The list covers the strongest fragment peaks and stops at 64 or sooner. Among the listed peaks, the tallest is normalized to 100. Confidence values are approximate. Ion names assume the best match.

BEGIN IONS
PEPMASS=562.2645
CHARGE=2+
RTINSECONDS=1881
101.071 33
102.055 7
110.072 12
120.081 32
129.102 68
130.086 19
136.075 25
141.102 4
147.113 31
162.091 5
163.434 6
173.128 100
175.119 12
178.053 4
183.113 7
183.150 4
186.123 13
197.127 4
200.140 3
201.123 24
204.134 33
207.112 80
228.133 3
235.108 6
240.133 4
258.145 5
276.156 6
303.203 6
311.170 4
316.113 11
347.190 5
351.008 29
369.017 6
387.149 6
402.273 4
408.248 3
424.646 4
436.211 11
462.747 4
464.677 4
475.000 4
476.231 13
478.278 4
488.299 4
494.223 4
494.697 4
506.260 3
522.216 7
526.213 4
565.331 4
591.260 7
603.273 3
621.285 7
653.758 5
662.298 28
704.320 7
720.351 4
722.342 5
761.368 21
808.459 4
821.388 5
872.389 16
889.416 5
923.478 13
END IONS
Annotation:
101.071,immonium Q
102.055,immonium E
120.081,immonium F
129.102,y1-H2O
130.086,y1-NH3
147.113,y1
207.112,a2
235.108,b2
258.145,y2-H2O
276.156,y2
316.113,int. ADE
347.190,y3
387.149,int. ADEA
436.211,y8-H2O 2+
476.231,y4
591.260,y5
662.298,y6
761.368,y7
872.389,y8-NH3
889.416,y8
Putative IDs:
1. SFQVADEAEK (prob. 99%)
Mods: none
Formula: C48H74N12O19
Share of listed intensity explained: 49%
Backbone bonds with an ion: 8 of 9
Precursor neutral mass: 1122.514 Da
Stretches of unproven order: S1-F2
Likely co-fragmented peptide: SLDDKYVVGK/2 at m/z 562.30, with b2 201.123, y2 204.134, y3 303.203, y4 402.273, y5 565.331, y7 808.459, y8 923.478

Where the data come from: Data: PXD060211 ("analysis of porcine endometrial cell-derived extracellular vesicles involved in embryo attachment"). The specimen is from Sus scrofa domesticus. Cleavage enzyme: trypsin. Mass spectrometer used: Q Exactive.